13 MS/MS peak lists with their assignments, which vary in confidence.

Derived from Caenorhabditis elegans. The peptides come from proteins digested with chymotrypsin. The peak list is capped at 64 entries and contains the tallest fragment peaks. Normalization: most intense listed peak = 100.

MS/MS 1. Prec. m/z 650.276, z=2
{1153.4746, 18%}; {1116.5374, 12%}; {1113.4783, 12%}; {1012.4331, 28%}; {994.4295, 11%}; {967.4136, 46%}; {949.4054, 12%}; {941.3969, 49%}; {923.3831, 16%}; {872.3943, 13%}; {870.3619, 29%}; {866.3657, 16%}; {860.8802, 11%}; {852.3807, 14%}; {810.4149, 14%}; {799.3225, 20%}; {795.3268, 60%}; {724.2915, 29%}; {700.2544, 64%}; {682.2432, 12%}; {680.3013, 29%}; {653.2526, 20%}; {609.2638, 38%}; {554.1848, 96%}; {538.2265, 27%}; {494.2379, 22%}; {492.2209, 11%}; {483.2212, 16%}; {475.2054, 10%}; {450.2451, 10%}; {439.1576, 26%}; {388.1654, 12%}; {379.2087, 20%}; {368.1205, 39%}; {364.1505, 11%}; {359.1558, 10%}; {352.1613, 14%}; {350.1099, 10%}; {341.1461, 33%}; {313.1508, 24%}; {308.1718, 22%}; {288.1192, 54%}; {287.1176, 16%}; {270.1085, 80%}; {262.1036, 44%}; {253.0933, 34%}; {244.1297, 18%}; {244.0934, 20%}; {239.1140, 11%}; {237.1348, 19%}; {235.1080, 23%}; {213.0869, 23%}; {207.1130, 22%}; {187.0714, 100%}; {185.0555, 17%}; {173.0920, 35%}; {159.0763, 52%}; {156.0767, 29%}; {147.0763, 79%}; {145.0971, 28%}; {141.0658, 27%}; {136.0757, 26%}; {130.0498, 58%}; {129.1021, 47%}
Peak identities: {"130.0498": "y1-NH3", "145.0971": "int(TA-CO)", "147.0763": "y1", "159.0763": "a2", "173.0920": "int(TA)", "187.0714": "b2", "237.1348": "int(VH)", "244.0934": "y2-H2O", "244.1297": "int(TAA)", "253.0933": "int(HD)", "262.1036": "y2", "270.1085": "b3-H2O", "288.1192": "b3", "308.1718": "int(AVH)", "341.1461": "b4-H2O", "352.1613": "int(VHD)", "359.1558": "b4", "368.1205": "int(HDD)", "379.2087": "int(AAVH)", "439.1576": "int(HDDA)", "475.2054": "b10-H2O++", "483.2212": "b6-H2O", "682.2432": "y6-H2O", "700.2544": "y6", "799.3225": "y7", "852.3807": "b9", "870.3619": "y8", "923.3831": "y9-H2O", "941.3969": "y9", "949.4054": "b10-H2O", "967.4136": "b10", "994.4295": "y10-H2O", "1012.4331": "y10", "1113.4783": "y11", "1153.4746": "b12"}
Match: GETAAAVHDDADQ [very strong]

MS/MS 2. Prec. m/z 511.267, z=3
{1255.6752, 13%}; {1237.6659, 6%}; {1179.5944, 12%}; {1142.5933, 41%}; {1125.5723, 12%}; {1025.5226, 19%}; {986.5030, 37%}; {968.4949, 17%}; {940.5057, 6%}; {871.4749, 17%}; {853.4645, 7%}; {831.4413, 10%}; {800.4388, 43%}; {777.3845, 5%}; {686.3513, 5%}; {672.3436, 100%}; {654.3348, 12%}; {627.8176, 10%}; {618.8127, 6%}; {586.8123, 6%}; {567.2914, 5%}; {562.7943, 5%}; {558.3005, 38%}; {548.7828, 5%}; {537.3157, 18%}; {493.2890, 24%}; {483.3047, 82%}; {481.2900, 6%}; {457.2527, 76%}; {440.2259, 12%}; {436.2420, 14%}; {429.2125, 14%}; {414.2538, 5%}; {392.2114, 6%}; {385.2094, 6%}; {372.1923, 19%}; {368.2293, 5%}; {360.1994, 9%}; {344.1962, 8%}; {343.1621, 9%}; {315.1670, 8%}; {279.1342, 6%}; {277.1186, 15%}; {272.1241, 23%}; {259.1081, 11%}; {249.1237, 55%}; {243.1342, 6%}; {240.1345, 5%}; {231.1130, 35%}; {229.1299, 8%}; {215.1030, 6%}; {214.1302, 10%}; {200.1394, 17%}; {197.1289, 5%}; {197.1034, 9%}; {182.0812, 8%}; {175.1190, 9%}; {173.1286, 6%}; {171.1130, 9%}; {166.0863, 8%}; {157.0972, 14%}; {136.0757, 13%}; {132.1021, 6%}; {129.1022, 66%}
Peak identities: {"129.1022": "int(GV-CO)", "157.0972": "int(GV)", "171.1130": "int(LG)", "175.1190": "y1", "200.1394": "int(AK)", "215.1030": "int(VD)", "229.1299": "y4++", "249.1237": "a2", "259.1081": "b2-H2O", "272.1241": "int(GVD)", "277.1186": "b2", "315.1670": "int(DAK)", "343.1621": "int(GVDA)", "344.1962": "int(KNT)", "360.1994": "y3", "372.1923": "b3-H2O", "385.2094": "int(LGVD)", "392.2114": "y7-NH3++", "429.2125": "b4-H2O", "436.2420": "y8++", "440.2259": "y4-NH3", "457.2527": "y4", "558.3005": "y5", "562.7943": "y11-H2O++", "654.3348": "y6-H2O", "672.3436": "y6", "800.4388": "y7", "853.4645": "y8-H2O", "871.4749": "y8", "968.4949": "y9-H2O", "986.5030": "y9", "1125.5723": "y11-NH3", "1142.5933": "y11", "1237.6659": "y12-H2O", "1255.6752": "y12"}
Match: EFLGVDAKNTPANR [very strong]

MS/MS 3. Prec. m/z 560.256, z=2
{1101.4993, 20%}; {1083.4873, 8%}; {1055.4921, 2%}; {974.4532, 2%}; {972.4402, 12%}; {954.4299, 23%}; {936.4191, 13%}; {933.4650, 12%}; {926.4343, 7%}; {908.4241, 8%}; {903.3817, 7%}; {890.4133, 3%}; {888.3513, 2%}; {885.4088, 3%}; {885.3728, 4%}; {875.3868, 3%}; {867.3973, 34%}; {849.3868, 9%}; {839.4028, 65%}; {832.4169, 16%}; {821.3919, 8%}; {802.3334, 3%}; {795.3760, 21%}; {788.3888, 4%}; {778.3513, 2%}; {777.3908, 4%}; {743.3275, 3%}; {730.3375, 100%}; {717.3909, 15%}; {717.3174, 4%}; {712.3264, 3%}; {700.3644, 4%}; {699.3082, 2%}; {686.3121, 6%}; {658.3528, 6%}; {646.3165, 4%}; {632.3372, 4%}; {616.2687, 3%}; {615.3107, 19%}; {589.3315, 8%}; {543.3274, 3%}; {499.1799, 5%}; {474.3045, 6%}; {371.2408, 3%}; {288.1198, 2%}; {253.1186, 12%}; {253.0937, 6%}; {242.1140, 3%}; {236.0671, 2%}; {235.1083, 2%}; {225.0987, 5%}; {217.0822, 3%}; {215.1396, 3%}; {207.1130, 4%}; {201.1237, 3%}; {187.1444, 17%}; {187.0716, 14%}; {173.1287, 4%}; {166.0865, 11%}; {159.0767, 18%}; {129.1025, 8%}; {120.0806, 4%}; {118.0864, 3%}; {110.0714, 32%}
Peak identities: {"110.0714": "immonium H", "120.0806": "immonium F", "166.0865": "y1", "187.1444": "a2", "215.1396": "b2", "225.0987": "int(HS)", "235.1083": "y2-H2O", "253.0937": "int(DH)", "253.1186": "y2", "371.2408": "b3", "615.3107": "b5", "712.3264": "b6-H2O", "730.3375": "b6", "839.4028": "a7", "849.3868": "b7-H2O", "867.3973": "b7", "888.3513": "y7-NH3", "926.4343": "a8", "936.4191": "b8-H2O", "954.4299": "b8"}
Match: TIREDDHSF [very strong]

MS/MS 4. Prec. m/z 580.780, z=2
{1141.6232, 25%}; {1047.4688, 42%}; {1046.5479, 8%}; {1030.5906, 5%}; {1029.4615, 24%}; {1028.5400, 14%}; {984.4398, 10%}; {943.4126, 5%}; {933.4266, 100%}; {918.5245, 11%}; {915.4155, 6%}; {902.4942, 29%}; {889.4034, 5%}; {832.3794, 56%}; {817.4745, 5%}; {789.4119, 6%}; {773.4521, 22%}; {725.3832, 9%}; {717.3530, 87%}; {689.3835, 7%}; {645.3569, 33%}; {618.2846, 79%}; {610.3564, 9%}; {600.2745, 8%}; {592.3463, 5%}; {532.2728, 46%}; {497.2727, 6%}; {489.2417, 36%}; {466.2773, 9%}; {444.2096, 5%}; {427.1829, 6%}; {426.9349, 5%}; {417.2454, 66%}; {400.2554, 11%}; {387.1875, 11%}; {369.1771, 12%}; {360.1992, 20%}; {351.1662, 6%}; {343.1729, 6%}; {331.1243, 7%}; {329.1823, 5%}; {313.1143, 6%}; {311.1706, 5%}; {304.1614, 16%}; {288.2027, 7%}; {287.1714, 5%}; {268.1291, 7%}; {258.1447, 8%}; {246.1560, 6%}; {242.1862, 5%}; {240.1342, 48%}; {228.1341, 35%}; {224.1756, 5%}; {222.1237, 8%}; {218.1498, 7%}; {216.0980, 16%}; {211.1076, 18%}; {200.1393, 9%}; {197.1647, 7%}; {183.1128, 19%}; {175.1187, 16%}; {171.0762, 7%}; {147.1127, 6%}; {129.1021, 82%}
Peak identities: {"175.1187": "y1", "200.1393": "a2", "211.1076": "b2-NH3", "216.0980": "int(NT)", "228.1341": "b2", "246.1560": "y2", "311.1706": "b3-H2O", "313.1143": "int(NTD-H2O)", "329.1823": "b3", "331.1243": "int(NTD)", "343.1729": "y3-NH3", "360.1992": "y3", "427.1829": "b4-NH3", "444.2096": "b4", "489.2417": "y4", "600.2745": "y5-H2O", "618.2846": "y5", "717.3530": "y6", "832.3794": "y7", "933.4266": "y8", "1029.4615": "y9-H2O", "1047.4688": "y9"}
Match: INTDVEENAR [very strong]

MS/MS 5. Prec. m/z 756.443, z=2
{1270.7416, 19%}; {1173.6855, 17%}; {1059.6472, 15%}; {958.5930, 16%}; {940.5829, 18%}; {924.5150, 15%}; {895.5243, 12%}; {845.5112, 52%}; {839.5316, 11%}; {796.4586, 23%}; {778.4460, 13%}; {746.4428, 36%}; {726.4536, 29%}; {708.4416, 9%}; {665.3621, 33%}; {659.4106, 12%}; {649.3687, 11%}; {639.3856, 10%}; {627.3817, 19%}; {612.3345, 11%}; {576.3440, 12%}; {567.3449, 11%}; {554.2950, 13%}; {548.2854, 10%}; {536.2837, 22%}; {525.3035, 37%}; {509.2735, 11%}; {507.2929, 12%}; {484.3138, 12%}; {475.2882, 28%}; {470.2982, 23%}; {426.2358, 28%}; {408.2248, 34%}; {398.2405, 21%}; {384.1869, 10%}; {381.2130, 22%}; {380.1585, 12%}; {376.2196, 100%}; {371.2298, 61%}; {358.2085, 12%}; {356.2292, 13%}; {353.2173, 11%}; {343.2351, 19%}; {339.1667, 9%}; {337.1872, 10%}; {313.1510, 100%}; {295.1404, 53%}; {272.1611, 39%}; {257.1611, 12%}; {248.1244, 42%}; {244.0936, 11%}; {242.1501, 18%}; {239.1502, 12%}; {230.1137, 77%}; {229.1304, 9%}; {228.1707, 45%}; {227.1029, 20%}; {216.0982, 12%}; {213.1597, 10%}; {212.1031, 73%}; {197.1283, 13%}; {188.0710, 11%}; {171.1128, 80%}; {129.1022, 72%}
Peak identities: {"171.1128": "b2", "230.1137": "y2-H2O", "242.1501": "b3", "248.1244": "y2", "272.1611": "int(SAI)", "295.1404": "int(PNT-H2O)", "313.1510": "int(PNT)", "356.2292": "int(VKQ)", "358.2085": "y3-H2O", "371.2298": "int(IVSA)", "376.2196": "y3", "384.1869": "int(APNT)", "426.2358": "int(PNTI)", "475.2882": "y4", "525.3035": "int(PNTIV)", "536.2837": "b6-H2O", "554.2950": "b6", "612.3345": "int(PNTIVS)", "649.3687": "b7-H2O", "659.4106": "y6", "746.4428": "y7", "845.5112": "y8", "924.5150": "b10", "940.5829": "y9-H2O", "958.5930": "y9", "1059.6472": "y10", "1173.6855": "y11", "1270.7416": "y12"}
Match: LGAPNTIVSAIVKQT [very strong]

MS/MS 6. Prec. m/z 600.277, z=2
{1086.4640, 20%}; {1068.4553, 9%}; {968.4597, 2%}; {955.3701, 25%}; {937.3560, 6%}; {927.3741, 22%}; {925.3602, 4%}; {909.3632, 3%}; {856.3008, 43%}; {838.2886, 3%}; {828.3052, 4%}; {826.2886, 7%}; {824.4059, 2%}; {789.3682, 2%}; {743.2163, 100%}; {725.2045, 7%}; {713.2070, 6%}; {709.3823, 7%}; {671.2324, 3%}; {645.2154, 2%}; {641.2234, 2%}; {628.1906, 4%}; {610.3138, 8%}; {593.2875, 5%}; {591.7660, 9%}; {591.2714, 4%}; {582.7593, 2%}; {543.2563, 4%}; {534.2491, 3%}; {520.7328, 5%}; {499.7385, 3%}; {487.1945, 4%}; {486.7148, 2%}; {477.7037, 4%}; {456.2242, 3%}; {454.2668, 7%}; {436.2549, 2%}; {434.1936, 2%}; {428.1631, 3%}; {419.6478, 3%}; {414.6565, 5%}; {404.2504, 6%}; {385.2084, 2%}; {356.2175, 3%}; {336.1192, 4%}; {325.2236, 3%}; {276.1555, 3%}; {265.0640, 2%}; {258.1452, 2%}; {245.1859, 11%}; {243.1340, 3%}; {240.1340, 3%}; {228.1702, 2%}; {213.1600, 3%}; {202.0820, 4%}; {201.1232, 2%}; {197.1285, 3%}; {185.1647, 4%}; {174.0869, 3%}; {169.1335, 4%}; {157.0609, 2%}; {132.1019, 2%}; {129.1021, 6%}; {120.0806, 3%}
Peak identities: {"132.1019": "y1", "174.0869": "a2", "185.1647": "int(LV-CO)", "202.0820": "b2", "213.1600": "int(LV)", "245.1859": "y2", "591.2714": "parent-H2O++", "591.7660": "parent-NH3++", "610.3138": "y5", "709.3823": "y6", "725.2045": "b7-H2O", "743.2163": "b7", "824.4059": "y7", "828.3052": "a8", "838.2886": "b8-H2O", "856.3008": "b8", "927.3741": "a9", "937.3560": "b9-H2O", "955.3701": "b9", "1068.4553": "b10"}
Match: NSSSDVDLVIL with a calcium ion in place of two protons (+37.947 Da); the site is not settled [strong]

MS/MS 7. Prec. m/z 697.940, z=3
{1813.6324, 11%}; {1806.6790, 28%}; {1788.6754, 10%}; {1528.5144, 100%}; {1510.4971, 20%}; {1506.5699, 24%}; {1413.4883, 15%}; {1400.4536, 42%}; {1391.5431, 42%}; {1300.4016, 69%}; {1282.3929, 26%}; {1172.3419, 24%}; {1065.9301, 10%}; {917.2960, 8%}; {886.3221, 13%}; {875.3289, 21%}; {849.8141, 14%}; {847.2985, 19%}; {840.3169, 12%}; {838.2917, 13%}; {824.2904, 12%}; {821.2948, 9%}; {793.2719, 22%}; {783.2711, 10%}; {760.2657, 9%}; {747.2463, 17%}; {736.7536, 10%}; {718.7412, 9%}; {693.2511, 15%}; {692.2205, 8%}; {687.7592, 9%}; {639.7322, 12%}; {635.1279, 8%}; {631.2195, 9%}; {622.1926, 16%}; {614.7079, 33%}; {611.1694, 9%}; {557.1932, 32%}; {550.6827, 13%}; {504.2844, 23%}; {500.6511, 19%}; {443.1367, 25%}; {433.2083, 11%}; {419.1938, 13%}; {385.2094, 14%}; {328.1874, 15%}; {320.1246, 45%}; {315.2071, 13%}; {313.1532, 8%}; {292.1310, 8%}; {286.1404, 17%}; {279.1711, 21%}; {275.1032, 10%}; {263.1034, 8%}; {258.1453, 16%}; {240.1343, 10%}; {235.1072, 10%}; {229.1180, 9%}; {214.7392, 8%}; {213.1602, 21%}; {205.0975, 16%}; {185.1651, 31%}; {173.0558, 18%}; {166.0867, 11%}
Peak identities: {"173.0558": "b2", "258.1453": "a3", "279.1711": "y2", "286.1404": "b3", "1391.5431": "y14", "1506.5699": "y15", "1788.6754": "y19-H2O", "1806.6790": "y19", "1813.6324": "b20"}
Match: DGIGAGDDGSNNGGSTGDLDFL plus a calcium ion in place of two protons (+37.947 Da), site not determined [weak]

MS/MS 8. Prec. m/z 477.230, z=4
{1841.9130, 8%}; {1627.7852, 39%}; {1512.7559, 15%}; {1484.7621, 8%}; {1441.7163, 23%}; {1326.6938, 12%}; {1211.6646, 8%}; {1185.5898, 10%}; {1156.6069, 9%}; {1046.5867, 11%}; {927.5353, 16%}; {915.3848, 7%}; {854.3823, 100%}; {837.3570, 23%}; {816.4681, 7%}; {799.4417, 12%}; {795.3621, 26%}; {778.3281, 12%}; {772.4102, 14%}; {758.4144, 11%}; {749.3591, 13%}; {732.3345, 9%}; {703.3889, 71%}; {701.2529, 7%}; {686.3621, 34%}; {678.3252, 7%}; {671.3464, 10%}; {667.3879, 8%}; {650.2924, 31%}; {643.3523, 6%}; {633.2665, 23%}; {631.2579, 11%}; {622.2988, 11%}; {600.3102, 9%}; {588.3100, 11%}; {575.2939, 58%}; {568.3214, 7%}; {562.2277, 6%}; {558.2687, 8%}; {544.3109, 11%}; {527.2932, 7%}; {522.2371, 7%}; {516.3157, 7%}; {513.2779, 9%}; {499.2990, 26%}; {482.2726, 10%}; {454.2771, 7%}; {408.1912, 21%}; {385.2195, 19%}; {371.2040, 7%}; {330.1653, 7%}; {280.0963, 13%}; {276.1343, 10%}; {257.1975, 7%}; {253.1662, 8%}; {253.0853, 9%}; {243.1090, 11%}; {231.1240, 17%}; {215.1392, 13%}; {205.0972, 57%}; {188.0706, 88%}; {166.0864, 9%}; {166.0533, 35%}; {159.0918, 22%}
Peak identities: {"166.0533": "y1", "215.1392": "y2-CH4SO", "253.1662": "b2-NH3", "330.1653": "y3-CH4SO", "385.2195": "b3", "513.2779": "b4", "600.3102": "b5", "631.2579": "y6-CH4SO", "643.3523": "a6", "671.3464": "b6", "778.3281": "y7-CH4SO", "799.4417": "b7", "915.3848": "y8-CH4SO", "927.5353": "b8", "1046.5867": "b9-H2O", "1211.6646": "b10", "1326.6938": "b11", "1441.7163": "b12", "1484.7621": "a13", "1512.7559": "b13", "1627.7852": "b14"}
Match: IRDQSAKKHFDDADLM(ox) [strong]

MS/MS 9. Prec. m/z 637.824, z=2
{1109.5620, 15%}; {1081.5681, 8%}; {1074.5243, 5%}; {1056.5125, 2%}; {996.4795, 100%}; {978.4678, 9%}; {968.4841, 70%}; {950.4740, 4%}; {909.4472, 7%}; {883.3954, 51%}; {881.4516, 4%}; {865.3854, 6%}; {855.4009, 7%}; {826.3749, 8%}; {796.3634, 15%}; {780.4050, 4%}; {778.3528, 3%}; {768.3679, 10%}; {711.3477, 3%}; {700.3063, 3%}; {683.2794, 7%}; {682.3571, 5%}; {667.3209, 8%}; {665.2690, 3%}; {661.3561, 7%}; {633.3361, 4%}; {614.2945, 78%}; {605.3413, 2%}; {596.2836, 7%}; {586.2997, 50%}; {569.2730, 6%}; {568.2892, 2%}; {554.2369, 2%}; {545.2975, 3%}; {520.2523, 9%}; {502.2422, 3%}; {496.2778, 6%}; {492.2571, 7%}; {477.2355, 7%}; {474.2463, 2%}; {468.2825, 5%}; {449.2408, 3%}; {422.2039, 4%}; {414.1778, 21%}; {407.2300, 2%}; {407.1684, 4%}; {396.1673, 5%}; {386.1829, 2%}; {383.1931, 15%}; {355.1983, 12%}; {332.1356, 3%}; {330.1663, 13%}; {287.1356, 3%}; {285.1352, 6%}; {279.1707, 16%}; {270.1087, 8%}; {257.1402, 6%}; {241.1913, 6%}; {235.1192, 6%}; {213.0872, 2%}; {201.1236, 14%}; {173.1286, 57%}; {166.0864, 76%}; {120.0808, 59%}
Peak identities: {"120.0808": "immonium F", "166.0864": "y1", "173.1286": "a2", "201.1236": "b2", "213.0872": "int(PD)", "235.1192": "int(HP)", "257.1402": "int(FH-CO)", "270.1087": "int(PDG)", "279.1707": "y2", "285.1352": "int(FH)", "330.1663": "b3", "383.1931": "int(PDGL)", "396.1673": "int(EFH-H2O)", "407.1684": "int(HPDG)", "414.1778": "int(EFH)", "449.2408": "a4", "477.2355": "b4", "496.2778": "int(PDGLI)", "586.2997": "a5", "596.2836": "b5-H2O", "614.2945": "b5", "661.3561": "y6", "711.3477": "b6", "780.4050": "y7-H2O", "826.3749": "b7", "855.4009": "a8", "865.3854": "b8-H2O", "883.3954": "b8", "968.4841": "a9", "978.4678": "b9-H2O", "996.4795": "b9", "1056.5125": "y9-H2O", "1074.5243": "y9", "1081.5681": "a10", "1109.5620": "b10"}
Match: SIEFHPDGLIF [very strong]

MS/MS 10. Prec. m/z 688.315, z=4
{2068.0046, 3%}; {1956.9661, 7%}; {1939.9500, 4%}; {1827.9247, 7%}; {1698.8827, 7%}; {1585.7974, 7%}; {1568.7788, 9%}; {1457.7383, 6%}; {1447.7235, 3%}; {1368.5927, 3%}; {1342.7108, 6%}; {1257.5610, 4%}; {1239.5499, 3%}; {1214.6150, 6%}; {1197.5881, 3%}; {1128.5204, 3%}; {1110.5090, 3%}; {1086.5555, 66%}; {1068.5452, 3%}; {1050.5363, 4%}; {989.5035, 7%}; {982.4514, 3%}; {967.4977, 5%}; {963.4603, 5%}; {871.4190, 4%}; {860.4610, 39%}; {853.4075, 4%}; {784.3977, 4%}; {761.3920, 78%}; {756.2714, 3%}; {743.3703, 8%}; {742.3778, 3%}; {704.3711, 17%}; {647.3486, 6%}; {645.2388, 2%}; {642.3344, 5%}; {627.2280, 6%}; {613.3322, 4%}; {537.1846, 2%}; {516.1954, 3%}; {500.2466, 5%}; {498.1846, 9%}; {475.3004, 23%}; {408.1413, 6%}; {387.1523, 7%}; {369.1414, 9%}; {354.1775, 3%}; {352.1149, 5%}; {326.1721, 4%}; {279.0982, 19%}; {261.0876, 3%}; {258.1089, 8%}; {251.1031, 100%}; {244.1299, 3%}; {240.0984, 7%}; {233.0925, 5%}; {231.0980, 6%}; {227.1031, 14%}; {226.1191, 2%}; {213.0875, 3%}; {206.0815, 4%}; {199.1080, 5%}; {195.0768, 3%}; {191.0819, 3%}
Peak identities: {"199.1080": "int(PE-CO)", "226.1191": "int(QP)", "227.1031": "int(PE)", "240.0984": "int(EQ-H2O)", "244.1299": "int(DK)", "251.1031": "a2", "258.1089": "int(EQ)", "261.0876": "b2-H2O", "279.0982": "b2", "326.1721": "int(PEV)", "369.1414": "int(EEQ-H2O)", "387.1523": "int(EEQ)", "408.1413": "b3", "475.3004": "y4", "500.2466": "int(QDKQ)", "516.1954": "int(EEEQ)", "537.1846": "b4", "647.3486": "y6", "704.3711": "y7", "761.3920": "y8", "784.3977": "y15-H2O++", "860.4610": "y9", "989.5035": "y10", "1068.5452": "y11-H2O", "1086.5555": "y11", "1197.5881": "y12-NH3", "1214.6150": "y12", "1342.7108": "y13", "1457.7383": "y14", "1568.7788": "y15-NH3", "1585.7974": "y15", "1698.8827": "y16", "1827.9247": "y17", "1939.9500": "y18-NH3", "1956.9661": "y18", "2068.0046": "y19-NH3"}
Match: DYEEEQEEIQDKQPEVGGGDARKT [very strong]

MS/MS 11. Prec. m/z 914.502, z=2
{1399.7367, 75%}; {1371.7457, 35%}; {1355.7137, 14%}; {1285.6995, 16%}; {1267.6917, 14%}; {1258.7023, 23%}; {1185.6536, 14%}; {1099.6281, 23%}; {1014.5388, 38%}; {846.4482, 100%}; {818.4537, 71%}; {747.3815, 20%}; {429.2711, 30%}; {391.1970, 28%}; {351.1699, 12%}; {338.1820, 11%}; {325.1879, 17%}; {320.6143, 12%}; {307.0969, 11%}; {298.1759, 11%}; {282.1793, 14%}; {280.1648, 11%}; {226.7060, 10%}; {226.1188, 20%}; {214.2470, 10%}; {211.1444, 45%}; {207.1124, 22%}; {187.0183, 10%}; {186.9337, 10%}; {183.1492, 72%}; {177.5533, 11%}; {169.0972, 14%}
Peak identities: {"207.1124": "a2", "280.1648": "int(PIS-H2O)", "282.1793": "int(PAL)", "298.1759": "int(PIS)", "325.1879": "int(NPI)", "429.2711": "y4", "747.3815": "b7", "818.4537": "a8", "846.4482": "b8", "1014.5388": "b10", "1267.6917": "b13-H2O", "1285.6995": "b13", "1371.7457": "a14", "1399.7367": "b14"}
Match: SFPTRSAVPALGTNPISL [strong]

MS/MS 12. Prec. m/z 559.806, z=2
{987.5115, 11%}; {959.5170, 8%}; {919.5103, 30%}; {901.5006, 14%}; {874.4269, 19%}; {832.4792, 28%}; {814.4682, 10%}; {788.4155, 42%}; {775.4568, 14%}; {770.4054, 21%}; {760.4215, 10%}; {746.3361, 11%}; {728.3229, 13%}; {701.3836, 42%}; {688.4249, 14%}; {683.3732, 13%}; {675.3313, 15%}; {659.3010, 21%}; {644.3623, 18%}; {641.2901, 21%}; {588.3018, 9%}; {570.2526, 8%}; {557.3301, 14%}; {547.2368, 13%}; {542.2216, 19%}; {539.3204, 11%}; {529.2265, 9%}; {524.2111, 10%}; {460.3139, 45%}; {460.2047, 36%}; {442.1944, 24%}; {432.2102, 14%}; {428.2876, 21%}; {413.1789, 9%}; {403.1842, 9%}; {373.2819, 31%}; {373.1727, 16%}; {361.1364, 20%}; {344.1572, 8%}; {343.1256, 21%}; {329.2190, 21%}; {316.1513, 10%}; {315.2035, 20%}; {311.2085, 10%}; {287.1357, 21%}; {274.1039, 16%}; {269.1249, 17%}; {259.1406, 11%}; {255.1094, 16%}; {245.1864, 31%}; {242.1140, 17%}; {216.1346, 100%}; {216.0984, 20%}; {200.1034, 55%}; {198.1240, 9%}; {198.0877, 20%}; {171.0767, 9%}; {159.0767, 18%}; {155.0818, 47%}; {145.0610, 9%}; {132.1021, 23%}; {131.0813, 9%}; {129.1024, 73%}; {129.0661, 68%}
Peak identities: {"129.0661": "b2", "132.1021": "y1", "198.0877": "int(GAS-H2O)", "200.1034": "b3", "216.0984": "int(GAS)", "245.1864": "y2", "259.1406": "a4", "269.1249": "b4-H2O", "274.1039": "int(GSE)", "287.1357": "b4", "311.2085": "int(SKI-H2O)", "315.2035": "int(VSK)", "316.1513": "int(SEV)", "329.2190": "int(SKI)", "344.1572": "b5", "361.1364": "int(SGSE)", "373.1727": "int(GSEV)", "373.2819": "y3", "403.1842": "int(SEVS)", "413.1789": "b6-H2O", "428.2876": "int(VSKI)", "460.3139": "y4", "542.2216": "b7-H2O", "641.2901": "b8-H2O", "659.3010": "b8", "688.4249": "y6", "728.3229": "b9-H2O", "746.3361": "b9", "775.4568": "y7", "814.4682": "y8-H2O", "832.4792": "y8", "874.4269": "b10", "901.5006": "y9-H2O", "919.5103": "y9", "959.5170": "a11", "987.5115": "b11"}
Match: AGASGSEVSKIL [very strong]

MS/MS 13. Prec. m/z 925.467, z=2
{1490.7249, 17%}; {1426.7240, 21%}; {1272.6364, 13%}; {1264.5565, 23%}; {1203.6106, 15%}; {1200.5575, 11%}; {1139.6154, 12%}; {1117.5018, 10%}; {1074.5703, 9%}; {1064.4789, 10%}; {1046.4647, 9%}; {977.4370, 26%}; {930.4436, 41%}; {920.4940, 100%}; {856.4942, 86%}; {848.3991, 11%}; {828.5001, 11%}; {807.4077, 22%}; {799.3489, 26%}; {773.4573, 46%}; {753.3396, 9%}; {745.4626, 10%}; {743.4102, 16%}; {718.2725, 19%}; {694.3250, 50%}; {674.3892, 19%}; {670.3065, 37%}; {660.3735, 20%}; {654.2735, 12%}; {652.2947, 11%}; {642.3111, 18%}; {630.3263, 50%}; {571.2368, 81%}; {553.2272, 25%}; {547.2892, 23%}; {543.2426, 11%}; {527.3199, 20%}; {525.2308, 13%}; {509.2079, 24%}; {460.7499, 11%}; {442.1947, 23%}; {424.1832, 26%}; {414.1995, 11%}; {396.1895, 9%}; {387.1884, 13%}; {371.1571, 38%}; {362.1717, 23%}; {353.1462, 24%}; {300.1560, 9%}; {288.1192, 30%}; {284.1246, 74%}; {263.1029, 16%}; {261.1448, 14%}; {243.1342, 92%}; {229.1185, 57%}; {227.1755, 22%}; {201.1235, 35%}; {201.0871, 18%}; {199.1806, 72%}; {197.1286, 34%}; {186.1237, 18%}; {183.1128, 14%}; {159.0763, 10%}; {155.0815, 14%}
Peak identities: {"199.1806": "a2", "227.1755": "b2", "243.1342": "y2-H2O", "261.1448": "y2", "284.1246": "int(PGE)", "288.1192": "int(ESA)", "300.1560": "int(AEV)", "362.1717": "int(DFV)", "371.1571": "int(PGES)", "387.1884": "int(SAEV)", "442.1947": "int(PGESA)", "460.7499": "b8++", "509.2079": "int(DFVM(ox))", "527.3199": "b5", "571.2368": "int(PGESAE)", "674.3892": "b6", "745.4626": "a7", "773.4573": "b7", "856.4942": "b8-CH4SO", "920.4940": "b8", "930.4436": "y9", "1074.5703": "b10", "1139.6154": "b11-CH4SO", "1203.6106": "b11", "1272.6364": "b12-H2O", "1426.7240": "b14-CH4SO", "1490.7249": "b14"}
Match: IIGKDFVM(ox)PGESAEVEL [very strong]